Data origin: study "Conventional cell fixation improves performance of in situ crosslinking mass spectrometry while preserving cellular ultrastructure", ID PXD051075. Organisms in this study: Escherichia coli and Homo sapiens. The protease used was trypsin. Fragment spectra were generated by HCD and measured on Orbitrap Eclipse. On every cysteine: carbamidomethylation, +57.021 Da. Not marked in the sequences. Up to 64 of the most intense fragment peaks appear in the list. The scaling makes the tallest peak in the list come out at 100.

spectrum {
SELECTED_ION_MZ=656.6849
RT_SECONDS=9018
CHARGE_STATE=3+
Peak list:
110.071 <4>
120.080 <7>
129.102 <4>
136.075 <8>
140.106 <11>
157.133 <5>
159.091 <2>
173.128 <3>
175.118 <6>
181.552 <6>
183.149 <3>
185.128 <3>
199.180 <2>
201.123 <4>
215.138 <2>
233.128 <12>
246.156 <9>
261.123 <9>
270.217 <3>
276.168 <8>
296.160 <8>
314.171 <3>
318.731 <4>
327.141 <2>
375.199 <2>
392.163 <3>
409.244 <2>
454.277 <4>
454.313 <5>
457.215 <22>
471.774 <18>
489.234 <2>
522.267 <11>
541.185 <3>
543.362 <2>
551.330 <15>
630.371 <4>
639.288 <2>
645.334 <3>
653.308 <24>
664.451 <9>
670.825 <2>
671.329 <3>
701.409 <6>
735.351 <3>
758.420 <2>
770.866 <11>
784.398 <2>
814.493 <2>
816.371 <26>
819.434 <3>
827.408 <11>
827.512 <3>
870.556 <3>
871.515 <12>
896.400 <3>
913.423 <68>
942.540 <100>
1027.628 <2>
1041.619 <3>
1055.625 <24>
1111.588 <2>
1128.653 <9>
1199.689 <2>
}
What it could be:
- K(prop)LRPLYDIPYMFEAR - 0.85
PTMs: propionylation on K1 | Molecular formula: C93H142N22O23S | Calculated mass: 1967.0339 Da | Backbone bonds with an ion: 11 of 14 | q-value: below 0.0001 | Protein's organism: Homo sapiens | Precursor neutral mass: 1967.033 Da
Marked peaks: 120.080: imm(F) | 136.075: imm(Y) | 157.133: a(1) | 175.118: y(1) | 233.128: int. PY-CO | 246.156: y(2) | 261.123: int. PY | 270.217: a(2) | 375.199: y(3) | 392.163: int. PYM | 454.313: b(3) | 457.215: y(7)++ | 471.774: b(7)++ | 489.234: int. PLYD | 522.267: y(4) | 653.308: y(5) | 664.451: b(5) | 816.371: y(6) | 827.408: y(13)-NH3++ | 827.512: b(6) | 896.400: y(7)-NH3 | 913.423: y(7) | 942.540: b(7) | 1027.628: a(8) | 1055.625: b(8)